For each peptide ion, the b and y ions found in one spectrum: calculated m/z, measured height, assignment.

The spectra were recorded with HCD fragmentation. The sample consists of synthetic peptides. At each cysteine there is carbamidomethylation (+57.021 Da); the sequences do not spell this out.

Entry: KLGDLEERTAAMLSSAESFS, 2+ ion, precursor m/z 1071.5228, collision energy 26
(414.235 250) "b4"
(837.430 250) "b16^2"
(901.951 999) "b17^2"
(945.467 874) "b18^2"
(1019.002 874) "b19^2"

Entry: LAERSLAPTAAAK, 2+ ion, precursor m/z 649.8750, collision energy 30
(147.113 899) "y1"
(218.150 999) "y2"
(289.187 480) "y3"
(360.224 270) "y4"
(419.743 180) "b8^2"
(461.272 290) "y5"
(470.272 559) "b4"
(505.785 709) "b10^2"
(541.304 430) "b11^2"
(558.325 599) "y6"
(670.388 220) "b6"
(741.425 809) "b7"
(742.446 260) "y8"
(939.526 210) "b9"
(1010.563 509) "b10"
(1081.600 829) "b11"
(1152.637 799) "b12"

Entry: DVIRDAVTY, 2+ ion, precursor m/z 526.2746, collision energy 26
(182.081 509) "y1"
(215.103 50) "b2"
(283.129 569) "y2"
(335.680 20) "b6^2"
(385.214 10) "b7^2"
(435.738 110) "b8^2"
(484.288 10) "b4"
(599.315 20) "b5"
(670.352 140) "b6"
(724.362 40) "y6"
(769.420 999) "b7"
(837.446 120) "y7"
(870.468 549) "b8"

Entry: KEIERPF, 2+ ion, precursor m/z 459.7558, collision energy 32
(258.145 40) "b2"
(263.139 160) "y2"
(371.229 20) "b3"
(419.240 90) "y3"
(500.271 20) "b4"
(548.283 220) "y4"
(656.373 20) "b5"
(661.367 779) "y5"
(790.409 999) "y6"

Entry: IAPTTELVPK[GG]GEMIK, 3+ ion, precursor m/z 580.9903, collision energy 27
(147.113 60) "y1"
(185.128 190) "b2"
(260.197 30) "y2"
(458.750 999) "y7^2"
(508.284 70) "y8^2"
(520.280 40) "y4"
(577.301 90) "y5"
(613.319 80) "b6"
(679.871 20) "y11^2"
(726.403 80) "b7"
(730.395 20) "y12^2"
(778.921 430) "y13^2"
(814.440 100) "y14^2"
(819.439 50) "y6"
(825.472 30) "b8"
(916.492 839) "y7"
(1015.560 90) "y8"
(1128.645 50) "y9"
(1257.687 20) "y10"
(1358.735 30) "y11"